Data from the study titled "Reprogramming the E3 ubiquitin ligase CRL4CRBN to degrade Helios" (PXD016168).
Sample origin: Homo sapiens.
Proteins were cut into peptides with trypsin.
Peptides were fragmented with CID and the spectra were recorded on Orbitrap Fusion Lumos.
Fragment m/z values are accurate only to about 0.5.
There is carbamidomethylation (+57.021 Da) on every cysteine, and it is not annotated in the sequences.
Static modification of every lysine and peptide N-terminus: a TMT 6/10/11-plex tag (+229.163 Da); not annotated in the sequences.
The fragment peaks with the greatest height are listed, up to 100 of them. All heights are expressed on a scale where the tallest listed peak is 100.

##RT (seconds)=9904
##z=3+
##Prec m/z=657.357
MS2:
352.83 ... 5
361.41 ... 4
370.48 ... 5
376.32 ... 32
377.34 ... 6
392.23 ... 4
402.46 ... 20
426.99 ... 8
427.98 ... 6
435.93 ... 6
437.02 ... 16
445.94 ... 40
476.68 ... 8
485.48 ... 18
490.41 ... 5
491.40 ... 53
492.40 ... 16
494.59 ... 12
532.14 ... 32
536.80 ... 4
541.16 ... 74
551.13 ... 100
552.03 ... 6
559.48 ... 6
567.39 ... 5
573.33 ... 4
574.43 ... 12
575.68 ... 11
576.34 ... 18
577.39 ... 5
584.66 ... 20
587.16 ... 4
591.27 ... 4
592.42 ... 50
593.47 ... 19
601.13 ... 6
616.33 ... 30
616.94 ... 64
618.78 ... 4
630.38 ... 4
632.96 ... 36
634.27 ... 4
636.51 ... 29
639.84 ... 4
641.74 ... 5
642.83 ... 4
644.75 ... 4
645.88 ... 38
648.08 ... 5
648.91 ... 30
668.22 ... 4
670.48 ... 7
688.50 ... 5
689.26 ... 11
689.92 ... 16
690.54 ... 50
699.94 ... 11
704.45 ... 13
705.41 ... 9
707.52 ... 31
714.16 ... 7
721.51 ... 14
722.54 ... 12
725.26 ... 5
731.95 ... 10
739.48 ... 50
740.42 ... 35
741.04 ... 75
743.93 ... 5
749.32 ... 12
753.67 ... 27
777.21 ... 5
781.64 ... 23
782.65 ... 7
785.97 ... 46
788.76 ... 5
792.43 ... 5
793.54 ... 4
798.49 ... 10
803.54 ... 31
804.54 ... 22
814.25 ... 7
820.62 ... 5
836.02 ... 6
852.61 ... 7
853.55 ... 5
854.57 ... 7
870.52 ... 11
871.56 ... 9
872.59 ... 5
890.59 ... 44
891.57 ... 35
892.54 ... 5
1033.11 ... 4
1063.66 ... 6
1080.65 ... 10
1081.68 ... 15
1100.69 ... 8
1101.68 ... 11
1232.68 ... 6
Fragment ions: 376.32 y1 +K, 491.40 y2 +D, 592.42 y3 +T, 739.48 y4 +F, 870.52 y5 +M, 1080.65 y7 +PL, 541.16 y7^2, 584.66 y8^2 +S, 576.34 b4, 704.45 b5 +Q, 803.54 b6 +V, 402.46 b6^2, 890.59 b7 +S, 445.94 b7^2, 494.59 b8^2 +P, 1100.69 b9 +L, 551.13 b9^2, 616.33 b10^2 +M, 689.92 b11^2 +F, 574.43 y3-H2O, 721.51 y4-H2O, 852.61 y5-H2O, 1063.66 y7-NH3, 437.02 b7-H2O^2, 485.48 b8-H2O^2, 377.34 y1+i, 492.40 y2+i, 577.39 b4+i, 593.47 y3+i
Likeliest peptide: GSAMQVSPLMFTDK (high, 99%)
Molecular formula: C81[13C]8H146N18[15N]2O25S2; Calculated mass: 1969.0419 Da; Share of listed intensity explained: 45%; Bond coverage: 10 of 13; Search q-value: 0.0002